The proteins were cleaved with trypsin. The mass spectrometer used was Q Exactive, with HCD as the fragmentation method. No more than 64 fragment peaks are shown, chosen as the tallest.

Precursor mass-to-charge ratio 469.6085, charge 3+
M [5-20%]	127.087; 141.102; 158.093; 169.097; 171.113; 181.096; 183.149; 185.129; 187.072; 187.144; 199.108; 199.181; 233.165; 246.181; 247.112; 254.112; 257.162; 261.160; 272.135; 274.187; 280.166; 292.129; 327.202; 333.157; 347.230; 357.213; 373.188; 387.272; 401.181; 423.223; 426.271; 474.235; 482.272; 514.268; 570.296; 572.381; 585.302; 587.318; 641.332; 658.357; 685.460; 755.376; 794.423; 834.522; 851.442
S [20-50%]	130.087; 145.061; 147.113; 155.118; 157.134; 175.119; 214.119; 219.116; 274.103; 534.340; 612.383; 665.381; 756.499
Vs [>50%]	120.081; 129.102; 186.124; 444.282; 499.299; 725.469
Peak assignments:
147.113	y1
246.181	y2
347.230	y3
444.282	y4
572.381	y5
685.460	y6
756.499	y7
247.112	b2
482.272	b9(2+)
129.102	y1-H2O
130.087	y1-NH3
426.271	y4-H2O
474.235	b5-CH4SO
587.318	b6-CH4SO
658.357	b7-CH4SO
219.116	a2
292.129	internal SGF
327.202	internal KPT
120.081	Imm-F
Call: M(ox)VSGFIALKPTVK
Match probability: 99%
Alternative assignments: -
Modified residues: oxidation on M1; Calculated monoisotopic mass: 1405.8003 Da; Explained intensity: 38%; Bond coverage: 8 of 12; Stretches of unproven order: M1-V2, S3-I6